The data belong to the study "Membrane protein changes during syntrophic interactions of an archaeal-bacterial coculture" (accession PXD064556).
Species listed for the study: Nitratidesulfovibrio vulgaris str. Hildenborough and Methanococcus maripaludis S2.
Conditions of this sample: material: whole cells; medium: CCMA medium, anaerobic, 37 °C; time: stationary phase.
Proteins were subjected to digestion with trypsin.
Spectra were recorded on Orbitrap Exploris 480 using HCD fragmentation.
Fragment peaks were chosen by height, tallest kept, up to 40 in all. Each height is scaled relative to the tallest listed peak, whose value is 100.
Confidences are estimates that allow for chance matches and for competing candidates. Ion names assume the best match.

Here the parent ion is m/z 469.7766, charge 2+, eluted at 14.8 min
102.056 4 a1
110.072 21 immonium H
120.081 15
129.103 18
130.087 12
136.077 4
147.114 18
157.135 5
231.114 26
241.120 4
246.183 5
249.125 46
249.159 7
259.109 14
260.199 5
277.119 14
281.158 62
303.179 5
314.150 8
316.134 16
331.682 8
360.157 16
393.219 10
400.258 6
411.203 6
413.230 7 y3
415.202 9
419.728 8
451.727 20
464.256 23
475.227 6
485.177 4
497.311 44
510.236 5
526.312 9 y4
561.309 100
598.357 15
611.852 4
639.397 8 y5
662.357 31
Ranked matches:
1. EGILLHTR	80%
Likely also present: EFTPAM[Oxidation]VK (2+, m/z 469.74): 147.114 is y1; 246.183 is y2; 277.119 is b2; 393.219 is y3; 464.256 is y4; 561.309 is y5; 662.357 is y6